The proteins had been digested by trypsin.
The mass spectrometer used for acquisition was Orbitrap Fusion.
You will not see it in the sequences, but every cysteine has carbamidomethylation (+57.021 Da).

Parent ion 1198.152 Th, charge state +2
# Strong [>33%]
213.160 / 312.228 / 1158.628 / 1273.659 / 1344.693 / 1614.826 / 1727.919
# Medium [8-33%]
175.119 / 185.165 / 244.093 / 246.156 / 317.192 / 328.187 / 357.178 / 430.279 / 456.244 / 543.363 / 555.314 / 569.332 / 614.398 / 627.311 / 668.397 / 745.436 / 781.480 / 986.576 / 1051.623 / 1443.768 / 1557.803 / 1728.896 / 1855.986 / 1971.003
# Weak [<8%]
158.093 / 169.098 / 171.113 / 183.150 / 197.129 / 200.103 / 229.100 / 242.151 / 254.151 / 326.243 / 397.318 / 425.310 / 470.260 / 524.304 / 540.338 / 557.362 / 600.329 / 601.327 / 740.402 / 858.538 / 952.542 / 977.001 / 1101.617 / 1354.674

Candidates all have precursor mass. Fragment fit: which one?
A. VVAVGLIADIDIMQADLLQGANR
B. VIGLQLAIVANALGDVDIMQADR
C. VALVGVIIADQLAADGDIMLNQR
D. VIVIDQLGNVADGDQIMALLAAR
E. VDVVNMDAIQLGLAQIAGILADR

Candidate D: VIVIDQLGNVADGDQIMALLAAR. Count of matched b and y ions: 2 for A, 2 for B, 2 for C, 27 for D and 1 for E.

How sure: 99%
Matched peaks: 1344.693 is y13, 1614.826 is y16, 213.160 is b2, 312.228 is b3, 1158.628 is y11, 1273.659 is y12, 1727.919 is y17, 1443.768 is y14, 1557.803 is y15, 185.165 is a2, 745.436 is y7, 317.192 is y3, 986.576 is y9, 430.279 is y4, 357.178 is int. IDQ, 668.397 is b6, 614.398 is y6, 456.244 is int. VIDQ, 543.363 is y5, 781.480 is b7, 1971.003 is y19, 246.156 is y2, 175.119 is y1, 244.093 is int. DQ, 328.187 is int. VID, 1051.623 is b10, 1855.986 is y18, 470.260 is int. IDQL, 540.338 is b5, 397.318 is a4, 858.538 is y8, 1101.617 is y10, 326.243 is int. IVI, 952.542 is b9, 977.001 is y19-18^2, 425.310 is b4, 242.151 is int. QL, 171.113 is int. LG, 158.093 is y1-17